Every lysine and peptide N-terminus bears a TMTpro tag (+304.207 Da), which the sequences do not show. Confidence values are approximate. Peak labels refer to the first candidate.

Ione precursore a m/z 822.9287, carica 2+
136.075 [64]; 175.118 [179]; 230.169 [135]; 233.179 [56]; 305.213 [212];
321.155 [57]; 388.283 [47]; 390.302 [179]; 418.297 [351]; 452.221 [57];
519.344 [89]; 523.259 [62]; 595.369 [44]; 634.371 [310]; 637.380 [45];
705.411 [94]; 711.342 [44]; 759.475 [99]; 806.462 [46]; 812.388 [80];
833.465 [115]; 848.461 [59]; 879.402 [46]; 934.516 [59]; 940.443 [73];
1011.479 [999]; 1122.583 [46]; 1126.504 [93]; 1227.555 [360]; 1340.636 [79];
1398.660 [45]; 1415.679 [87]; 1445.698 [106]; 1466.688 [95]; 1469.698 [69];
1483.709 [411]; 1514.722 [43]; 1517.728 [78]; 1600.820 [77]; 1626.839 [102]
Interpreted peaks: {"175.118": "y1", "452.221": "y4", "523.259": "y5", "711.342": "y7", "812.388": "y8", "940.443": "y9", "1011.479": "y10", "1126.504": "y11", "1227.555": "y12", "418.297": "b1", "519.344": "b2", "634.371": "b3", "705.411": "b4", "833.465": "b5", "934.516": "b6", "1122.583": "b8", "321.155": "y2-NH3", "390.302": "a1", "136.075": "imm(Y)", "305.213": "whole tag"}
Putative peptide: ITDAQTTSAGGYR - 99%
Modifications: only the fixed ones | Formula: C63[13C]7H114N18[15N]2O25 | Theoretical neutral mass: 1643.8440 Da | Mass error: -0.7 ppm | Intensity explained: 67% | Backbone bonds with an ion: 9 of 12 | Protein match: Myosin-binding protein C, cardiac-type (Mybpc3, O70468) | Measured neutral mass: 1643.843 Da | Cleavage: one end was not made by the enzyme

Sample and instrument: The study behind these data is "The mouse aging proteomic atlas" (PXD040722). This sample is of Mus musculus origin. Sample conditions: strain: C57BL/6J; genotype: wild type; mixed in run: ages 6, 15, 24 and 30 months. The protein sample was treated with trypsin for digestion. Acquisition was done on Orbitrap Fusion Lumos.